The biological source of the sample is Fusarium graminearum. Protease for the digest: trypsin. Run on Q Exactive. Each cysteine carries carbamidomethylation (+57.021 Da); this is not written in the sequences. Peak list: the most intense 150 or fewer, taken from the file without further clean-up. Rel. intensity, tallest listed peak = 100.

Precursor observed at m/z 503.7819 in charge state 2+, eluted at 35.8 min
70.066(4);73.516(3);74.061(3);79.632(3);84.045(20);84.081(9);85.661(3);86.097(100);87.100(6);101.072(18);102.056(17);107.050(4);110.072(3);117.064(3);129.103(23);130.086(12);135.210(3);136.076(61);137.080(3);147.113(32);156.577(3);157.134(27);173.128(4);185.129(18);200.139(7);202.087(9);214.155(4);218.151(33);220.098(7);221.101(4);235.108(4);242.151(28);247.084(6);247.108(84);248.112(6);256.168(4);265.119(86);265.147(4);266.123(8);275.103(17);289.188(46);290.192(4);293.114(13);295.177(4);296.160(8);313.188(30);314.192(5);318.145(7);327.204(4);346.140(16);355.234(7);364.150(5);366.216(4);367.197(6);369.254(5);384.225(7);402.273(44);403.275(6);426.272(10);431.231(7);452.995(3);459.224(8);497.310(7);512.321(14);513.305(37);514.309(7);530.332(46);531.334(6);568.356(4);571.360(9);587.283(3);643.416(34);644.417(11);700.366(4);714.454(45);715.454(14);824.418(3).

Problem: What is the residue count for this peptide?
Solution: Number of residues: 9.

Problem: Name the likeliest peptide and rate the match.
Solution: EYALQLAAK
Confidence: high
Alternative assignments: none in contention

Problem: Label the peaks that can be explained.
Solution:
y1: 147.113
y2: 218.151
y3: 289.188
y4: 402.273
y5: 530.332
y6: 643.416
y7: 714.454
b2: 293.114
b3: 364.150
y1-H2O: 129.103
y1-NH3: 130.086
y2-H2O: 200.139
y5-NH3: 513.305
b2-H2O: 275.103
b3-H2O: 346.140
b4-H2O: 459.224
b5-H2O: 587.283
b6-H2O: 700.366
a1: 102.056
a2: 265.119
int AL-CO: 157.134
int AL: 185.129
int LQ-CO: 214.155
int YA: 235.108
int LQ: 242.151
int LAA: 256.168
int ALQ: 313.188
int LQL: 355.234
int QLAA: 384.225
int ALQL: 426.272
Imm-E-H2O: 84.045
Imm-K-NH3: 84.081
Imm-L/I: 86.097
Imm-Q: 101.072
Imm-Y: 136.076
Imm-L/I M+1: 87.100
Imm-Y M+1: 137.080
a2 M+1: 266.123
y3 M+1: 290.192
int ALQ M+1: 314.192
y4 M+1: 403.275
y5-NH3 M+1: 514.309
y5 M+1: 531.334
y6 M+1: 644.417
y7 M+1: 715.454

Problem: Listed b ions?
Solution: b2 and b3.

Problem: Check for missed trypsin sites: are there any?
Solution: Count: 0.